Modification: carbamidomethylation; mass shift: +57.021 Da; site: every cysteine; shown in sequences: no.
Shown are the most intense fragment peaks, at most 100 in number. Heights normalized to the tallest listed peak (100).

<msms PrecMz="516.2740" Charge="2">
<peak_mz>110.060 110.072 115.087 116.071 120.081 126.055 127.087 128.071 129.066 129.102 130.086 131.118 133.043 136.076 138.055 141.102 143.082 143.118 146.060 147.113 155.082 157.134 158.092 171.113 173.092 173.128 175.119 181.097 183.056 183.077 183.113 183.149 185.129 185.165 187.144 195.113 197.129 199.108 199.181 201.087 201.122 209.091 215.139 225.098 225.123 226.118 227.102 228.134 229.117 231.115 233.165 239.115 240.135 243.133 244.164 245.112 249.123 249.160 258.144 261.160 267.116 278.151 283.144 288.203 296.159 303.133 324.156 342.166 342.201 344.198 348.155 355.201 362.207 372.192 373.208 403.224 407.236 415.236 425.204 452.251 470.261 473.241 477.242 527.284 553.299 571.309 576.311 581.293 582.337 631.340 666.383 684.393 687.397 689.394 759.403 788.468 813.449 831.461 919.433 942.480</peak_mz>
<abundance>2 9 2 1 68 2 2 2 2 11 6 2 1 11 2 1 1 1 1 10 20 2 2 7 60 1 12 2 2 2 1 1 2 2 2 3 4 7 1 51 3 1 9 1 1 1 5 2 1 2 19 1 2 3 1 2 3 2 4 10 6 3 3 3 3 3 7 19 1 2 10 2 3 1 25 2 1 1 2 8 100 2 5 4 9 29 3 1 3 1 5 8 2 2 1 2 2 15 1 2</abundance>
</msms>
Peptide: AEFLTPPEK [almost certain]
Formula: C48H74N10O15
Theoretical neutral mass: 1030.5335 Da
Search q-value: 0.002
Order not fixed by the main ion series: A1-E2, P7-E8
What each peak is: 120.081 -> imm. F; 129.102 -> y1-H2O; 130.086 -> y1-NH3; 147.113 -> y1; 171.113 -> internal TP-CO; 173.092 -> a2; 181.097 -> internal TP-H2O; 183.077 -> b2-H2O; 187.144 -> internal LT-CO; 195.113 -> internal PP; 197.129 -> internal LT-H2O; 199.108 -> internal TP; 201.087 -> b2; 209.091 -> internal PE-H2O; 215.139 -> internal LT; 227.102 -> internal PE; 233.165 -> internal FL-CO; 258.144 -> y2-H2O; 261.160 -> internal FL; 278.151 -> internal TPP-H2O; 296.159 -> internal TPP; 324.156 -> internal PPE; 344.198 -> internal FLT-H2O; 348.155 -> b3; 355.201 -> y3-H2O; 362.207 -> internal FLT; 373.208 -> y3; 425.204 -> internal TPPE; 452.251 -> y4-H2O; 470.261 -> y4; 553.299 -> y5-H2O; 571.309 -> y5; 666.383 -> y6-H2O; 684.393 -> y6; 813.449 -> y7-H2O; 831.461 -> y7

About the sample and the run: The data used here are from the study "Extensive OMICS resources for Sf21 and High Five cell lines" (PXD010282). The study's record names Spodoptera frugiperda and Trichoplusia ni. Proteogenomic resource study building genome assemblies and gene predictions for the insect cell lines Sf21 (Spodoptera frugiperda) and High Five (Trichoplusia ni). Deep proteomes of each cell line were acquired to validate predicted genes; there is no experimental treatment. Experimental condition: strain: Sf21; material: cells; extract: tryptic peptides, high pH reversed-phase prefractionated; method: MaxQuant Andromeda peak list, HCD FTMS. Proteins were subjected to digestion with trypsin. Where isotope peaks gave a fragment's charge, it was converted to its singly charged m/z.